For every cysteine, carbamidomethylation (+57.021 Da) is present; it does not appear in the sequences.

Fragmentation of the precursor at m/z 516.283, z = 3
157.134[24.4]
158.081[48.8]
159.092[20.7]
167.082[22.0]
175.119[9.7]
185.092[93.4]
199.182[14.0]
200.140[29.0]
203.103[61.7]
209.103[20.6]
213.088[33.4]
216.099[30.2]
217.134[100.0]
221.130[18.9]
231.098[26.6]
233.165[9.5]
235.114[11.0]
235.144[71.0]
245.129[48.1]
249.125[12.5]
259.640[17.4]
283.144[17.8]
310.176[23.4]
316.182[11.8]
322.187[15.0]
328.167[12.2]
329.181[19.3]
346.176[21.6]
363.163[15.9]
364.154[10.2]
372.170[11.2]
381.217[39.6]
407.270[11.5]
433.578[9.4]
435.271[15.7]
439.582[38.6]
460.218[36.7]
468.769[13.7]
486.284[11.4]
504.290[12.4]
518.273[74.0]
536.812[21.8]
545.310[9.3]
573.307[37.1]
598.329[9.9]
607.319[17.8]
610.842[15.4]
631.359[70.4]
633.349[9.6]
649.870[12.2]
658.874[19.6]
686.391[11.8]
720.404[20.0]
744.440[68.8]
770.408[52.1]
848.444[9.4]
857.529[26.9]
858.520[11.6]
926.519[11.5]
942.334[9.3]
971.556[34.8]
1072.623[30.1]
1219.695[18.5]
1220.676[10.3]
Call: ETPFTNILIHAYK 99%
Mods: none; Chemical formula: C73H111N17O20; Monoisotopic mass: 1545.8191 Da; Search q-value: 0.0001; Residues whose order the peaks leave open: E1-T2, Y12-K13
Annotated peaks: {"310.176": "y2 +YK", "381.217": "y3 +A", "518.273": "y4 +H", "259.640": "y4^2", "631.359": "y5 +I", "316.182": "y5^2", "744.440": "y6 +L", "857.529": "y7 +I", "971.556": "y8 +N", "486.284": "y8^2", "1072.623": "y9 +T", "536.812": "y9^2", "1219.695": "y10 +F", "658.874": "y11^2 +P", "439.582": "y11^3", "231.098": "b2 +ET", "649.870": "y11-H2O^2", "213.088": "b2-H2O", "203.103": "a2", "322.187": "internal IHA", "328.167": "internal TPF-H2O", "329.181": "internal TNI", "346.176": "internal TPF", "372.170": "internal HAY", "435.271": "internal LIHA", "460.218": "internal PFTN", "573.307": "internal PFTNI", "686.391": "internal PFTNIL"}

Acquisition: Conditions of this sample: organism: Plasmodium falciparum; strain: NF54; extract: streptavidin pull-down of biotinylated proteins; method: nanoLC-MS/MS Orbitrap Exploris 480 DDA positive mode. Cleavage enzyme: trypsin. The spectra were recorded with HCD fragmentation.